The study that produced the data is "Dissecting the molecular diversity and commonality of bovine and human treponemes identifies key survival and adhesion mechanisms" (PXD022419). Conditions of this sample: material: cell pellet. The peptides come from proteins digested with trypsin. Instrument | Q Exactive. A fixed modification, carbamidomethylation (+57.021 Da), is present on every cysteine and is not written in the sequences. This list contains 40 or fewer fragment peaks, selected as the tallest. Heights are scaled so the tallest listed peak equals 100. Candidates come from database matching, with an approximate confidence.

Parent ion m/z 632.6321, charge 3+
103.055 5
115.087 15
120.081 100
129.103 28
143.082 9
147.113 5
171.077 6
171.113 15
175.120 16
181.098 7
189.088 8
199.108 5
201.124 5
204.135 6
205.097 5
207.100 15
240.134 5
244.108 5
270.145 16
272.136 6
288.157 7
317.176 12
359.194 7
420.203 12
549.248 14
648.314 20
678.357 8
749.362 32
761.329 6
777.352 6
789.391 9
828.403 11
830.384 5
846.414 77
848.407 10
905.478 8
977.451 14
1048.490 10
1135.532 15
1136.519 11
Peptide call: AAFGGGGDKSAMPTVEMNR - 0.99
Modified residues: none | Chemical formula: C78H126N24O27S2 | Monoisotopic mass: 1894.8666 Da | Mass error: +4.2 ppm | Explained intensity: 68% | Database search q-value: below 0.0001 | Protein: Tyrosine--tRNA ligase (tyrS, A0AA87NVM3) | Location: 330-348
Annotation: imm. F at 120.081, y7 at 846.414, y6 at 749.362, y5 at 648.314, y1 at 175.120, y10 at 1135.532, a2 at 115.087, PT-CO internal at 171.113, y4 at 549.248, y8 at 977.451, y3 at 420.203, y7-H2O at 828.403, y9 at 1048.490, b2 at 143.082, PT-H2O internal at 181.098, b3-H2O at 272.136, PT internal at 199.108, TV internal at 201.124, FG internal at 205.097, b10-H2O at 830.384